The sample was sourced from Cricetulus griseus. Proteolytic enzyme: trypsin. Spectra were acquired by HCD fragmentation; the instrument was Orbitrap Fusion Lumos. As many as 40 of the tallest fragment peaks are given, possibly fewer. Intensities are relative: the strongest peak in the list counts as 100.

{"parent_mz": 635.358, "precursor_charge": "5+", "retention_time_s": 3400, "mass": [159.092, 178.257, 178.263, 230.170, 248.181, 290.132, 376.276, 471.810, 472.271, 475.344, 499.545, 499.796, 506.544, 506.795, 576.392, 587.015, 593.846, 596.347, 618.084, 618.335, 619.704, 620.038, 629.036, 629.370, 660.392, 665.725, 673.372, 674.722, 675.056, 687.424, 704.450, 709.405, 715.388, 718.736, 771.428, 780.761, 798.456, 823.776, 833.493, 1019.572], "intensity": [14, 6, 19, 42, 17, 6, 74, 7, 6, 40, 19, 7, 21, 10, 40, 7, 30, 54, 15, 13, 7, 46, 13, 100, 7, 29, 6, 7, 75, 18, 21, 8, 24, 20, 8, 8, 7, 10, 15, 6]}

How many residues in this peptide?
Its length is 18 residues.

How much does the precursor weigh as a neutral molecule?
A neutral mass of 3171.754 Da follows from (m/z − 1.00728) × 5.

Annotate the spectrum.
376.276 is y1, 475.344 is y2, 576.392 is y3, 704.450 is y4, 833.493 is y5, 1019.572 is y6, 472.271 is b2, 471.810 is b4 2+, 593.846 is b6 2+, 715.388 is b8 2+, 596.347 is b9 3+, 629.370 is b10 3+, 675.056 is b11 3+, 718.736 is b12 3+, 780.761 is b13 3+, 823.776 is b14 3+, 687.424 is y4-NH3, 159.092 is imm(W), 230.170 is tag ion

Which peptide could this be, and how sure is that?
[TMT6plex]-NQLK[TMT6plex]EDQDK[TMT6plex]VHMWEQTVK[TMT6plex]
Certainty: 99%
Other candidates: none found

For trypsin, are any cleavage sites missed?
2 missed: after K4 and K9.

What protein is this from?
Structural maintenance of chromosomes protein (Smc1a, G3H7U2), residues 826 to 843 (other genes whose proteins hold it: 1).

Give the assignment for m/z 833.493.
The ion observed at m/z 833.493 is y5. It represents the last 5 residues (EQTVK), charge 1+.